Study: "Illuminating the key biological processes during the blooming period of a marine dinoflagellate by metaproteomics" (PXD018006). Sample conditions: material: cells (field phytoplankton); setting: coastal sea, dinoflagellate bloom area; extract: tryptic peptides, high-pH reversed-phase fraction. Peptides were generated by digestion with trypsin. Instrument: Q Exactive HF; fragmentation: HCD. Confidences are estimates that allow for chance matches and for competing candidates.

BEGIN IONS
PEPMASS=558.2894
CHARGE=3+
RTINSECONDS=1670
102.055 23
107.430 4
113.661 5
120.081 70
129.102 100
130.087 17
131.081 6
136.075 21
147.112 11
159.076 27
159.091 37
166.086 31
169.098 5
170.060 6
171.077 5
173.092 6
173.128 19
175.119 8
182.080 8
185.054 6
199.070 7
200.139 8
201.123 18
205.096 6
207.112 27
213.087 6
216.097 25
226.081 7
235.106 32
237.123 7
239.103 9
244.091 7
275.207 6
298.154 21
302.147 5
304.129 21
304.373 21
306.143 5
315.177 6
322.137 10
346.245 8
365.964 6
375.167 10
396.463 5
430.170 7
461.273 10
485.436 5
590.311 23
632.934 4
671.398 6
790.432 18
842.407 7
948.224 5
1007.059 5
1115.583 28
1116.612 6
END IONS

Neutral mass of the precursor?
1671.846 Da, found by subtracting 1.00728 from the m/z and multiplying the difference by 3.

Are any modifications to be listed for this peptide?
The answer is no.

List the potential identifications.
NEWKPDISLEDAKK
Match probability: 0.99

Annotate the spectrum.
102.06 = imm(E), 129.10 = y1-H2O+, 130.09 = y1-NH3+, 147.11 = y1+, 159.09 = imm(W), 216.10 = a2+, 226.08 = b2-H2O+, 244.09 = b2+, 275.21 = y2+, 346.25 = y3+, 430.17 = b3+, 461.27 = y4+, 590.31 = y5+, 790.43 = y7+, 1115.58 = y10+

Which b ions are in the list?
b2 and b3.

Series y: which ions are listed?
y1, y2, y3, y4, y5, y7 and y10.

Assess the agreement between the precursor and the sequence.
Against the calculated m/z of 558.2895, the error is -0.3 ppm.